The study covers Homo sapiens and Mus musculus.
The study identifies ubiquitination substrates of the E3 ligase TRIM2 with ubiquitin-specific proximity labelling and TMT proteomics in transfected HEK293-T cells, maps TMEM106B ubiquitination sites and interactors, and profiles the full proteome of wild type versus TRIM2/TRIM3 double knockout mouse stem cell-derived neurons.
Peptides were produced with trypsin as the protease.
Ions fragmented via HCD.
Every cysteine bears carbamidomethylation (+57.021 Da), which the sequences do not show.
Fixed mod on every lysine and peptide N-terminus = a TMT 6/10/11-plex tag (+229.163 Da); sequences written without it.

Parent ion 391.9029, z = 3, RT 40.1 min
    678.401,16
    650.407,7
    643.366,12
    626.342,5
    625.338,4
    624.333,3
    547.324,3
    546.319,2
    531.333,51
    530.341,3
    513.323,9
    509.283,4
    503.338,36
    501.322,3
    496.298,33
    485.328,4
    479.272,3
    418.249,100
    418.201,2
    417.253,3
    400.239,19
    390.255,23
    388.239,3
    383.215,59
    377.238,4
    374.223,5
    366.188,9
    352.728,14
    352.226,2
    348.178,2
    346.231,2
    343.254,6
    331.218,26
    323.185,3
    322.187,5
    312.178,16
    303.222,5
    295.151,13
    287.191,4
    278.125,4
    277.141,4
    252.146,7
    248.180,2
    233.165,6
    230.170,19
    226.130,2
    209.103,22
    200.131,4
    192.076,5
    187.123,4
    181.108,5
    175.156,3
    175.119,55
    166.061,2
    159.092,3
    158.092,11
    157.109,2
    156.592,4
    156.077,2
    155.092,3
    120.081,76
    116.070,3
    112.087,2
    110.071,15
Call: TSIFIAHR (99%)
Chemical formula: C51[13C]4H89N14[15N]O13
Cleavages seen: 7 of 7
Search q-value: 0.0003
Precursor neutral mass: 1172.687 Da
Order not shown by the fragments: none
Annotation: imm. H (110.071) | imm. R-NH3 (112.087) | imm. F (120.081) | y2++ (156.592) | y1-H2O (157.109) | y1-NH3 (158.092) | y1 (175.119) | AH-CO internal (181.108) | AH internal (209.103) | tag ion (230.170) | y2-NH3 (295.151) | a1 (303.222) | y2 (312.178) | y5++ (322.187) | b1 (331.218) | y3-NH3 (366.188) | y3 (383.215) | a2 (390.255) | b2-H2O (400.239) | b2 (418.249) | y4-NH3 (479.272) | y4 (496.298) | a3 (503.338) | b3-H2O (513.323) | b3 (531.333) | y5-NH3 (626.342) | y5 (643.366) | a4 (650.407) | b4 (678.401)